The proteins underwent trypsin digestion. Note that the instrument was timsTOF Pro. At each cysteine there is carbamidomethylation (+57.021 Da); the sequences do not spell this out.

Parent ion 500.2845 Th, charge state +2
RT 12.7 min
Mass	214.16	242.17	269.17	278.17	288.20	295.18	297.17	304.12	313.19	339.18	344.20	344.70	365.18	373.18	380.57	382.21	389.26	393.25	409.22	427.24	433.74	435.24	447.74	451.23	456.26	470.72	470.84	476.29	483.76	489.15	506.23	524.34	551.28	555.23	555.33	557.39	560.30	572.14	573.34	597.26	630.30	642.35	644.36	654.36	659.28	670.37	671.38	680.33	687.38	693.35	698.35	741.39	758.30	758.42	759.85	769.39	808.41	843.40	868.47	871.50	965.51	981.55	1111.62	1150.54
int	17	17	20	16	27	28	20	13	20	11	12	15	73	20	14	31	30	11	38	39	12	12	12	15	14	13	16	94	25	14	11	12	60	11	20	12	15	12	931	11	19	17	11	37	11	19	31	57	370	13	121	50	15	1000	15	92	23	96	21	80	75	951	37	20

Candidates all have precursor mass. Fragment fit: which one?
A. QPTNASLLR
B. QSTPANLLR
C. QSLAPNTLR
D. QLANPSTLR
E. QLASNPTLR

D
b and y ion matches: 2 for A, 2 for B, 4 for C, 10 for D and 7 for E.

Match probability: 0.99
Peak labels: y2 +LR at 288.20, y3 +T at 389.26, y4 +S at 476.29, y5 +P at 573.34, y6 +N at 687.38, y6++ at 344.20, y7 +A at 758.42, y8 +L at 871.50, b3 +QLA at 313.19, b4 +N at 427.24, y5-H2O at 555.33, y5-H2O++ at 278.17, y7-NH3 at 741.39, b3-H2O at 295.18, b4-H2O at 409.22, b8-NH3 at 808.41, a2 at 214.16